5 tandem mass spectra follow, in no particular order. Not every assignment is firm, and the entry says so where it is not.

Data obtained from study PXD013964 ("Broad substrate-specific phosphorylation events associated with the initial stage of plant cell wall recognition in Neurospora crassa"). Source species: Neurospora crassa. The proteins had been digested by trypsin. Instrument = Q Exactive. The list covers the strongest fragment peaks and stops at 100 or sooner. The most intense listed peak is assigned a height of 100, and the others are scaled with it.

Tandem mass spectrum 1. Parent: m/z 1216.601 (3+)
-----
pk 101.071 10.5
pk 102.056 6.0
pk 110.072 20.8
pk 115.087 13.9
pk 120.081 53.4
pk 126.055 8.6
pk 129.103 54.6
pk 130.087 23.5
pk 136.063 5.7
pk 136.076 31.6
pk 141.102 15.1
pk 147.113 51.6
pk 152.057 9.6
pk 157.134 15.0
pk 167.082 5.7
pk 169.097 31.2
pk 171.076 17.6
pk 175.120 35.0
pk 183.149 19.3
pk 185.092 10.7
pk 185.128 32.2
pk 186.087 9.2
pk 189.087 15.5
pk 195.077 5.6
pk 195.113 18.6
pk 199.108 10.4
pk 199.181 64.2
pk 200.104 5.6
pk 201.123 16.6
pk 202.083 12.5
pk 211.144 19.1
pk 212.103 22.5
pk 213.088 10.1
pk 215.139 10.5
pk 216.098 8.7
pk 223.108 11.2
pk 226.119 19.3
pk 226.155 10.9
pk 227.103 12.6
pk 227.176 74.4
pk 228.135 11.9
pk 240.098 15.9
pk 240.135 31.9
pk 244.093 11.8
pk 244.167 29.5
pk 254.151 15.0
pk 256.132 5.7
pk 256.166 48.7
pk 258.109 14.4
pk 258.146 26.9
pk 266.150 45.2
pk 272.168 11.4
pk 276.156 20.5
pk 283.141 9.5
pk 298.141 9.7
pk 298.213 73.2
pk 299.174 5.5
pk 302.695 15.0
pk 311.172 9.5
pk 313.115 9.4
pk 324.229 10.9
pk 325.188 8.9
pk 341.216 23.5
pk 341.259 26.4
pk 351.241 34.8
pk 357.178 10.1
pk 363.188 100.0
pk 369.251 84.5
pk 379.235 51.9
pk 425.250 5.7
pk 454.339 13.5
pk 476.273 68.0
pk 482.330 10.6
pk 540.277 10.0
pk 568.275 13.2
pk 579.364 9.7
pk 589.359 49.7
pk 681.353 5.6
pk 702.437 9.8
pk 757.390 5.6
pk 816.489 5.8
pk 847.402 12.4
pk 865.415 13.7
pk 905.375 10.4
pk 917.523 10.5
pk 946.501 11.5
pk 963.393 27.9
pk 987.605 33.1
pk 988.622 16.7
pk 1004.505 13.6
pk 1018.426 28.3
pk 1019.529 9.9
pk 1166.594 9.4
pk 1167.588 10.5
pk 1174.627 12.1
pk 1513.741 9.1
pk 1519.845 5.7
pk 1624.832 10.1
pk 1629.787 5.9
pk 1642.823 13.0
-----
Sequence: LLAAIFTTRPTSFVENSSTSYSS[Phospho]STTNLLLSEK selected as M+2
Confidence in the match: 30%
Other contenders: LLAAIFTTRPTSFVENSSTSYSSS[Phospho]TTNLLLSEK selected as M+2 (25%); LLAAIFTTRPTSFVENSSTSYSSST[Phospho]TNLLLSEK selected as M+2 (15%); LLAAIFTTRPTSFVEN[Deamidated]SSTSYS[Phospho]SSTTNLLLSEK selected as M+1 (5%)
Annotated peaks, taking the likeliest candidate: 102.06 E immonium; 120.08 F immonium; 129.10 y1-H2O; 130.09 y1-NH3; 136.08 Y immonium; 147.11 y1; 157.13 internal LA-CO; 171.08 internal TS-H2O; 185.13 internal LA; 189.09 internal TS; 199.11 internal PT; 199.18 a2; 201.12 internal LS; 202.08 internal NS; 216.10 internal TN; 227.18 b2; 228.14 internal NL; 244.09 internal EN; 256.17 internal LAA; 258.15 y2-H2O; 276.16 y2; 298.21 b3; 351.24 b4-H2O; 363.19 y3; 369.25 b4; 454.34 a5; 476.27 y4; 482.33 b5; 589.36 y5; 702.44 y6; 816.49 y7; 917.52 y8; 987.61 b9; 1174.63 y11-H3PO4

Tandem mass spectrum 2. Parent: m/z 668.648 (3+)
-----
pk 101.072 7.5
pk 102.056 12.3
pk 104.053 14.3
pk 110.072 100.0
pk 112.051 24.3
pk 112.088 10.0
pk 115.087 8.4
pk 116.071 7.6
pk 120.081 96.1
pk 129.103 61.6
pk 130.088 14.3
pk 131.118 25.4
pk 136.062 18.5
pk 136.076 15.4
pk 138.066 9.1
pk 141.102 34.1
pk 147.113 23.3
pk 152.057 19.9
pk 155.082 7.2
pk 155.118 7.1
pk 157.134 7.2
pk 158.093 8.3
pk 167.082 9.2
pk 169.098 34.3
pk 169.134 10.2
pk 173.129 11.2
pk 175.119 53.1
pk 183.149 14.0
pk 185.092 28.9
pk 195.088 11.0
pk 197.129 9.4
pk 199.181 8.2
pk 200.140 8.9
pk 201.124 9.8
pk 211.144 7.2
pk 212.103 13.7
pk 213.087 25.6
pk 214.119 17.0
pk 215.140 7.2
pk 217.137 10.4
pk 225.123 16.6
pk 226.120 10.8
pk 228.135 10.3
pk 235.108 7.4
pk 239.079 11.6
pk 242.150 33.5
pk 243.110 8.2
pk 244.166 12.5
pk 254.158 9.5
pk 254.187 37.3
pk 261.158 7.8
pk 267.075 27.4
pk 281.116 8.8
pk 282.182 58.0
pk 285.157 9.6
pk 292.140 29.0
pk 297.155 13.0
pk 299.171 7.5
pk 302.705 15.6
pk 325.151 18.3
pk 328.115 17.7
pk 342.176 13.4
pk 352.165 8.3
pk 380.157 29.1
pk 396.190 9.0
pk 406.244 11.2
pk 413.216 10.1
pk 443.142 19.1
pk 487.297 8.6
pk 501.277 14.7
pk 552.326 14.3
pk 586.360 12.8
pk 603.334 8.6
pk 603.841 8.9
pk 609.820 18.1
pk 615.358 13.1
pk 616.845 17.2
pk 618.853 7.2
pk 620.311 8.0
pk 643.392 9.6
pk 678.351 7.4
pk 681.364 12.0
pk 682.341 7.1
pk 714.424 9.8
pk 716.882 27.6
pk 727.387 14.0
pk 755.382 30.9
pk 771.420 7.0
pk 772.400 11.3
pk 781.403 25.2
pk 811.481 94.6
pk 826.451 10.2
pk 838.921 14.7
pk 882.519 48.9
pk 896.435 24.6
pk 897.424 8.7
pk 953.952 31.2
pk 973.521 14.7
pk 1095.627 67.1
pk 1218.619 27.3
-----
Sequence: PDDDEAEEIFVSRPTGAR
Confidence in the match: 99%
Other contenders: -
Molecular formula: C84H130N24O33 | From protein: Extragenic suppressor of kinetochore protein 1 (NCU15835, V5IMC7) | Peptide ends: one end was not made by the enzyme | Order not shown by the fragments: I9-R13, P14-A17
Annotated peaks: 102.06 E immonium; 112.09 R-NH3 immonium; 120.08 F immonium; 158.09 y1-NH3; 175.12 y1; 185.09 a2; 213.09 b2; 328.12 b3; 443.14 b4; 501.28 y5; 552.33 y10++; 616.85 y11++; 681.36 y12++; 716.88 y13++; 727.39 y7-NH3; 772.40 y14-H2O++; 781.40 y14++; 826.45 y8-NH3; 838.92 y15++; 896.44 y16++; 953.95 y17++; 973.52 y9-NH3

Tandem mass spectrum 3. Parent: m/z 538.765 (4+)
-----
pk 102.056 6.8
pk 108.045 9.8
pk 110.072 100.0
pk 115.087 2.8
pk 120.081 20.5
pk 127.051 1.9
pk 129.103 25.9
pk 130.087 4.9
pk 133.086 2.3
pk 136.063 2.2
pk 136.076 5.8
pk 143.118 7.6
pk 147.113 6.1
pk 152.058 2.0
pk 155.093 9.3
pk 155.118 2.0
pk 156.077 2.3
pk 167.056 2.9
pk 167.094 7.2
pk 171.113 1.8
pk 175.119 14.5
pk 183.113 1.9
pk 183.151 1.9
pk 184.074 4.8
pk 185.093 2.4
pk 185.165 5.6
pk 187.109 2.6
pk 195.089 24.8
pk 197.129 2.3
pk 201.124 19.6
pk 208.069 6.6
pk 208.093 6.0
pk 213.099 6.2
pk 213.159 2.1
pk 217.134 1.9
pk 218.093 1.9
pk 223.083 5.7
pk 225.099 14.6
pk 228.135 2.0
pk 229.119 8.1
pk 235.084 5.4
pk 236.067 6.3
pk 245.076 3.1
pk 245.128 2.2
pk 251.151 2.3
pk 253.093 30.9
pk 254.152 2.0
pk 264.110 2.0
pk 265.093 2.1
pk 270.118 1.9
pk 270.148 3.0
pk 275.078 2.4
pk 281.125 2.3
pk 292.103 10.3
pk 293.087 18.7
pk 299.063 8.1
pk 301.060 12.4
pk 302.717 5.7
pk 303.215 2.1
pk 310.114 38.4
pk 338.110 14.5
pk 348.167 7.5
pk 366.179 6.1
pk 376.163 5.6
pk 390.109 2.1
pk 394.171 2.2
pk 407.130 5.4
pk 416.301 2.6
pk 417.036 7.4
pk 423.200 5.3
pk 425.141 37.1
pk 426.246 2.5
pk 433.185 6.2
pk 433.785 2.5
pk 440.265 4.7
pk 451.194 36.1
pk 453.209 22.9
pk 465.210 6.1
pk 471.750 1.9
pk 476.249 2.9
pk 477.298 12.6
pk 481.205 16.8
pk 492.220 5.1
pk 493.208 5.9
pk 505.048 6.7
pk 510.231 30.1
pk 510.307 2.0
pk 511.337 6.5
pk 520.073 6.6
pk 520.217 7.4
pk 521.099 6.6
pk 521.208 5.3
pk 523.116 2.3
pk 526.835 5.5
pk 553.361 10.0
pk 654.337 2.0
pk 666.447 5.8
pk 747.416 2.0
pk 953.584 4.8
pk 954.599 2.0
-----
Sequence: NPSLM[Oxidation]GS[Phospho]DEAVSSLLHLKR selected as M+2
Confidence in the match: 55%
Other contenders: NPS[Phospho]LM[Oxidation]GSDEAVSSLLHLKR selected as M+2 (35%)
Localization is not certain.
From protein: VAD-2 (vad-2, V5IP15)
Annotated peaks, taking the likeliest candidate: 102.06 E immonium; 110.07 H immonium; 175.12 y1; 281.13 b3-H2O; 303.22 y2; 416.30 y3; 433.79 y7++; 477.30 y8++; 526.84 y9++; 553.36 y4; 666.45 y5; 747.42 y14-H3PO4++; 953.58 y8

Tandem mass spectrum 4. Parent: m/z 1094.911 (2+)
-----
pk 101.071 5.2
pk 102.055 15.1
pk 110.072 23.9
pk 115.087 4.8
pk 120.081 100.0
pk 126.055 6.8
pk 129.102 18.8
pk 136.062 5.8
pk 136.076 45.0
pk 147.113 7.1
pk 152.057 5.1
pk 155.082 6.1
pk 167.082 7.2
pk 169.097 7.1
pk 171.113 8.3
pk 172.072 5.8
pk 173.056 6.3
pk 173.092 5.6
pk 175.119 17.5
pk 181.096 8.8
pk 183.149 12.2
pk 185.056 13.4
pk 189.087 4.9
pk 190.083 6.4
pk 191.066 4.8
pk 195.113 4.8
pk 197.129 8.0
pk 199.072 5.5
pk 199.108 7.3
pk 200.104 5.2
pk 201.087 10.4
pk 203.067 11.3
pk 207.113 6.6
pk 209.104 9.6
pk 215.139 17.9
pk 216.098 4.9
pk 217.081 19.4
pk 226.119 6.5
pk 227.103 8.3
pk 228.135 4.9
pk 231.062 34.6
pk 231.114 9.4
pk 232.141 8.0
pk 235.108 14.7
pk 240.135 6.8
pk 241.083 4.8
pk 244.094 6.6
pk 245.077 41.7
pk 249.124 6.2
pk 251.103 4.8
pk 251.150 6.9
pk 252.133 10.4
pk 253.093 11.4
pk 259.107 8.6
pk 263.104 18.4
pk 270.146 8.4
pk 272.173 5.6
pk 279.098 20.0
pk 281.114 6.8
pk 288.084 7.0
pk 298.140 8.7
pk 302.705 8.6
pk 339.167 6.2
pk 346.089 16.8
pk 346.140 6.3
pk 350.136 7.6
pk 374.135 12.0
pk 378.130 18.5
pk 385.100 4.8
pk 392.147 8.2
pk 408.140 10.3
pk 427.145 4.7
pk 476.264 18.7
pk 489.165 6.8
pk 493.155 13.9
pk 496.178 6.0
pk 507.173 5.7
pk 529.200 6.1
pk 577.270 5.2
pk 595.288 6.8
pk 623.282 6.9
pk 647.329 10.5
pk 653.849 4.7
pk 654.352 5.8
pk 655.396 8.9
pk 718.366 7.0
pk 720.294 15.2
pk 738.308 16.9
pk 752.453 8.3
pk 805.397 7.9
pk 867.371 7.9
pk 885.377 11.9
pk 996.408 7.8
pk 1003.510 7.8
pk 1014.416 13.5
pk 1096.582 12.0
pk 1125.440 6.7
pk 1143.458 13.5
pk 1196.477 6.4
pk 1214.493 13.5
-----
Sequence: EINEHDFEEAYDEFDDDG
Confidence in the match: 90%
Other contenders: -
Molecular formula: C93H121N21O41 | From protein: Low-temperature viability protein ltv1 (NCU04165, Q1K6P5) | Peptide ends: one end was not made by the enzyme | Order not shown by the fragments: E1-H5, Y11-D16, D17-G18
Annotated peaks: 102.06 a1; 110.07 H immonium; 120.08 F immonium; 136.08 Y immonium; 173.06 y2-H2O; 191.07 y2; 215.14 a2; 288.08 y3-H2O; 339.17 b3-H2O; 346.09 internal DDD; 350.14 internal AYD; 374.14 internal DFE-H2O; 378.13 internal FDD; 392.15 internal DFE; 408.14 internal YDE; 493.16 internal FDDD; 496.18 internal NEHD; 507.17 internal DEFD; 529.20 internal EHDF; 623.28 b5; 720.29 b6-H2O; 738.31 b6; 867.37 b7-H2O; 885.38 b7; 996.41 b8-H2O; 1014.42 b8; 1125.44 b9-H2O; 1143.46 b9; 1196.48 b10-H2O; 1214.49 b10

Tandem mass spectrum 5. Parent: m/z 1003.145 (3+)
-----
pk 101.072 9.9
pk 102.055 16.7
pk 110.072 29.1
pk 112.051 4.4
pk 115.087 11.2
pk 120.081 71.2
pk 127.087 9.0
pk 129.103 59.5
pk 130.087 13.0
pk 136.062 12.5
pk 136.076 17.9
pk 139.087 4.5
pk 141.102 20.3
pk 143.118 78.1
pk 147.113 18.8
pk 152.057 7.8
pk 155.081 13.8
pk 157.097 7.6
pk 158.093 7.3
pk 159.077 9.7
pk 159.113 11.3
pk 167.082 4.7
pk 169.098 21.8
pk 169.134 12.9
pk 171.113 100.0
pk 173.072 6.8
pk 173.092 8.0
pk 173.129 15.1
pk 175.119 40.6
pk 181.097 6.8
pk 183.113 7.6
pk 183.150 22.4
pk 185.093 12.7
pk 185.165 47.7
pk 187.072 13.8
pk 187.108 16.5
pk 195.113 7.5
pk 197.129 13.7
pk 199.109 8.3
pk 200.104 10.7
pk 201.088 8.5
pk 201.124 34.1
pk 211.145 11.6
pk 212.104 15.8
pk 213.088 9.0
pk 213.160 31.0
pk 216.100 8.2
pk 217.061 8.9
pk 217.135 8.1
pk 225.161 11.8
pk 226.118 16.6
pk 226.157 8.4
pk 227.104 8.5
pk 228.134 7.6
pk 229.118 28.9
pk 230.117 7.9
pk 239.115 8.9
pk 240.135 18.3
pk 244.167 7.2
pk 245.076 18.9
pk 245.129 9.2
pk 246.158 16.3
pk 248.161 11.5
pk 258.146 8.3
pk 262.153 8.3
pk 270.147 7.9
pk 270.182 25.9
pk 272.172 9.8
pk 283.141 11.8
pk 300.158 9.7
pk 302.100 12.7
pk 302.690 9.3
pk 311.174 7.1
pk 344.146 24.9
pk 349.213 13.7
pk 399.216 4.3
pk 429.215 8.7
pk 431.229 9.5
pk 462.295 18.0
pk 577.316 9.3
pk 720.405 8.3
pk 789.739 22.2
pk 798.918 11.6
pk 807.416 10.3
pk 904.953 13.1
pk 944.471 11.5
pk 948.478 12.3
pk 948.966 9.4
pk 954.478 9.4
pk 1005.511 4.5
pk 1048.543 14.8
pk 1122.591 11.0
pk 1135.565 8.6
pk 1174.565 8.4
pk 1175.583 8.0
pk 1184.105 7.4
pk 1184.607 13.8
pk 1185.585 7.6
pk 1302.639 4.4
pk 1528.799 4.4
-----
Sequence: AVVEDEGISLSPDS[Phospho]PKKTEHTEDLTTK selected as M+1
Confidence in the match: 98%
Other contenders: -
Molecular formula: C124H205N32O52P | From protein: AMP-activated protein kinase glycogen-binding domain-containing protein (NCU06247, Q7SBR0) | Order not shown by the fragments: A1-V2, D5-K16, T18-E19, T21-E22
Annotated peaks: 102.06 E immonium; 110.07 H immonium; 129.10 y1-H2O; 130.09 y1-NH3; 143.12 a2; 147.11 y1; 171.11 b2; 240.14 internal GIS-H2O; 248.16 y2; 258.15 internal GIS; 270.18 b3; 300.16 internal EGI; 302.10 internal DEG; 344.15 internal VED; 349.21 y3; 399.22 b4; 462.30 y4; 577.32 y5; 798.92 y14-H3PO4++; 807.42 y7; 904.95 y16-H3PO4++; 944.47 y8; 948.48 y17-H3PO4++; 1048.54 y19-H3PO4++; 1174.57 y10; 1302.64 y11